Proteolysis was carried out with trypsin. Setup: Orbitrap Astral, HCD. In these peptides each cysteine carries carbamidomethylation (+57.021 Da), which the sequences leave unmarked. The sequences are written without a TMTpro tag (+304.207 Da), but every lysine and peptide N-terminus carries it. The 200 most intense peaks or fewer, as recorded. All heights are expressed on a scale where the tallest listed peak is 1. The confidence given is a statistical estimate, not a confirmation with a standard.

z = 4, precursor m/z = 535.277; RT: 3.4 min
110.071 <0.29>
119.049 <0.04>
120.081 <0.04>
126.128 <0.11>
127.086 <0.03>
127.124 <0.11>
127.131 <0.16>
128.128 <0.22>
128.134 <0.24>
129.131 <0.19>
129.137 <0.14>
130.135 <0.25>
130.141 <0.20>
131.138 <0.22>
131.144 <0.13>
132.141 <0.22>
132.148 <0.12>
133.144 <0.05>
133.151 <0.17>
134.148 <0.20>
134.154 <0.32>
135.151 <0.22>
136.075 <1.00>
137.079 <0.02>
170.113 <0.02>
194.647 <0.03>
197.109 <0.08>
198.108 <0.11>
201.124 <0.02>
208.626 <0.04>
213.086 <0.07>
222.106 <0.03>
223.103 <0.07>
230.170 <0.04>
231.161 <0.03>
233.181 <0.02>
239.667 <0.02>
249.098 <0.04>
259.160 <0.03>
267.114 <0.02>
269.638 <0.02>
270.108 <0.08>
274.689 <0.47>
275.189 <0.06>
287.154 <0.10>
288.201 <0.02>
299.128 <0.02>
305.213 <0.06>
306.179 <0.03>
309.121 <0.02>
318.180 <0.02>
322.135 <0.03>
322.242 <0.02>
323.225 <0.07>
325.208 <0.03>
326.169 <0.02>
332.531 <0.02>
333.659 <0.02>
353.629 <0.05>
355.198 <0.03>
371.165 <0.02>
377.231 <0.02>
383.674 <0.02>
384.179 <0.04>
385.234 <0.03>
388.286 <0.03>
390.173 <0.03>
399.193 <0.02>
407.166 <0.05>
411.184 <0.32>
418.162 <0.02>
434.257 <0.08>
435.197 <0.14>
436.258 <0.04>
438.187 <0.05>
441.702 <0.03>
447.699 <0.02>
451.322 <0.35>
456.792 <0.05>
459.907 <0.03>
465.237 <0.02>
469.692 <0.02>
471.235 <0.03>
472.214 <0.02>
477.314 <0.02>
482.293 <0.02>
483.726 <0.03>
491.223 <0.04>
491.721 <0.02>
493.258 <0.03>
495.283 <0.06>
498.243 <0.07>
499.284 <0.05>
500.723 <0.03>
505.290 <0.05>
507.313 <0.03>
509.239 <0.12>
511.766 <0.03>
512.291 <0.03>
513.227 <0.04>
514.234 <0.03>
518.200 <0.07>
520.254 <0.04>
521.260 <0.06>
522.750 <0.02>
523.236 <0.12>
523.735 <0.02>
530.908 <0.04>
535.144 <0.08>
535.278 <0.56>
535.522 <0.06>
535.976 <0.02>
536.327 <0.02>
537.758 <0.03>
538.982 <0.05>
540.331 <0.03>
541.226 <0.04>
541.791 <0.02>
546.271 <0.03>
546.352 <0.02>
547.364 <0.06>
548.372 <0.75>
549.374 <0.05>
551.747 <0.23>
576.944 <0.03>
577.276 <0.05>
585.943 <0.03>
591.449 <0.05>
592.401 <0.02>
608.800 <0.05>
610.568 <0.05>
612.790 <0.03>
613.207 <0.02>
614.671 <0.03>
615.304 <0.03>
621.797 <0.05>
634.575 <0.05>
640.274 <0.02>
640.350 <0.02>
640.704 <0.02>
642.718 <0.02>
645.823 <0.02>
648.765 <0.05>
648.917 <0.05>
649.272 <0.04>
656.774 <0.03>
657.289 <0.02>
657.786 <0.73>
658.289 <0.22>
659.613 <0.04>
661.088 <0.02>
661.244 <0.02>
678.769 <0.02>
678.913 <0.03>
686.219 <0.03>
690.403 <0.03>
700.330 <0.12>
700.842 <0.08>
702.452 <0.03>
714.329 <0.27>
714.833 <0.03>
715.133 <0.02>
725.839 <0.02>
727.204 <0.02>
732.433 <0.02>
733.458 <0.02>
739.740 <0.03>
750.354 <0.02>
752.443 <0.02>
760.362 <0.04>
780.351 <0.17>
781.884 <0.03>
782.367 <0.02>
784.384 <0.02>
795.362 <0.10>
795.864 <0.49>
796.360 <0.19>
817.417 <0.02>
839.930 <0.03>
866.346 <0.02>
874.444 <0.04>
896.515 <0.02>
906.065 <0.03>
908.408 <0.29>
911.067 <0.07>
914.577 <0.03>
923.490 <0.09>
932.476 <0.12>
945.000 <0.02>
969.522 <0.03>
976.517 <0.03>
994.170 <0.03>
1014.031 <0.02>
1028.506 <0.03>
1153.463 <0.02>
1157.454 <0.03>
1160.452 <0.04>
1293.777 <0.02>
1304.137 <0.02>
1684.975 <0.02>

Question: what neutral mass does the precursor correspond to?
The expression (m/z − 1.00728) × 4 evaluates to 2137.079 Da.

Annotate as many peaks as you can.
451.322 is y1 +K, 548.372 is y2 +P, 274.689 is y2++, 434.257 is b1 +E, 505.290 is b2 +A, 780.351 is b4 +CD, 908.408 is b5 +Q, 523.236 is b6++ +H, 551.747 is b7++ +G, 657.786 is b9++ +PD, 714.329 is b10++ +L, 795.864 is b11++ +Y, 535.278 is precursor++++, 213.086 is PD internal, 270.108 is GPD internal, 326.169 is PDL internal, 407.166 is HGPD internal, 110.071 is H immonium, 136.075 is Y immonium, 305.213 is cleaved tag, 126.128 is reporter ion, 127.124 is reporter ion, 127.131 is reporter ion, 128.128 is reporter ion, 128.134 is reporter ion, 129.131 is reporter ion, 129.137 is reporter ion, 130.135 is reporter ion, 130.141 is reporter ion, 131.138 is reporter ion, 131.144 is reporter ion, 132.141 is reporter ion, 132.148 is reporter ion, 133.144 is reporter ion, 133.151 is reporter ion, 134.148 is reporter ion, 134.154 is reporter ion, 135.151 is reporter ion, 137.079 is Y immonium iso1, 275.189 is y2++ iso1, 523.735 is b6++ iso1, 549.374 is y2 iso1, 658.289 is b9++ iso1, 714.833 is b10++ iso1, 796.360 is b11++ iso1

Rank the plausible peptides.
1) EACDQHGPDLYPK, very strong, 99%